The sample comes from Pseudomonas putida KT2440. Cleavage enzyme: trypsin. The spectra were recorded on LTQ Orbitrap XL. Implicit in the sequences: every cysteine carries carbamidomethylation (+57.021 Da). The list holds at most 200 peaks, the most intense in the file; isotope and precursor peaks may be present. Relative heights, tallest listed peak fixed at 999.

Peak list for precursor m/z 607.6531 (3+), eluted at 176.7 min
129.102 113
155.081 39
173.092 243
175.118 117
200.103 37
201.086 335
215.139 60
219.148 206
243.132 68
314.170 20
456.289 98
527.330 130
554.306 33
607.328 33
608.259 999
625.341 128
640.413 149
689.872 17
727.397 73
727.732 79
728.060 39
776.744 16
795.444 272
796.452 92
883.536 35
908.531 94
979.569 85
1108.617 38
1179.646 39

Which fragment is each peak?
y1 +R (175.118), y4 +ELH (554.306), y5 +A (625.341), y7 +GL (795.444), y8 +L (908.531), y9 +A (979.569), y10 +E (1108.617), y11 +A (1179.646), y13(2+) +AQ (689.872), b2 +AE (201.086), b3 +L (314.170), a2 (173.092), int AQ (200.103), int EL-28 (215.139), int EL (243.132), y7 iso1 (796.452)

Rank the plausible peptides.
1) AELEAQAEALGLAELHR, 99%

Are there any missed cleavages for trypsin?
Zero missed sites.